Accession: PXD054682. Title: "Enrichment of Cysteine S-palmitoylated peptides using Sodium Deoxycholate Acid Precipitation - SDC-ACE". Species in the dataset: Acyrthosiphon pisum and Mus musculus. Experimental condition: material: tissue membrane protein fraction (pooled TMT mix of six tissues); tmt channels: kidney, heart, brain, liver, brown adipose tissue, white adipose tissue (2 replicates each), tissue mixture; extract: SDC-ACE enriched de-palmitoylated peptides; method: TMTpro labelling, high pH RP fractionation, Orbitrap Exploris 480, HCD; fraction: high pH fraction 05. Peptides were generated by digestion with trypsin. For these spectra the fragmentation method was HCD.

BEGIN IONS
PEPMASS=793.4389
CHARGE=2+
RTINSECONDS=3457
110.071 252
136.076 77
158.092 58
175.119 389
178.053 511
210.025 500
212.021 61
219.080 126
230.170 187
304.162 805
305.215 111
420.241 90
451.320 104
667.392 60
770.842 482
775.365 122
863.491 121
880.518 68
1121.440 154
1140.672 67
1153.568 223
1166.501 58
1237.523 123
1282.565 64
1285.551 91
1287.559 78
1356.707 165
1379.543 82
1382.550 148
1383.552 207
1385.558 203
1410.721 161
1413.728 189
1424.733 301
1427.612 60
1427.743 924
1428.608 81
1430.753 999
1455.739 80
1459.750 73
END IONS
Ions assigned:
ion	m/z
y1 +K[+304.2071]	451.320
y3 +ES	667.392
y5 +GR	880.518
y7 +FI	1140.672
b2 +SM	219.080
y5-NH3	863.491
intact tag	305.215
Call: SMVQFIGRESK[+304.2071] - moderate, 80%; something else - very low, 20%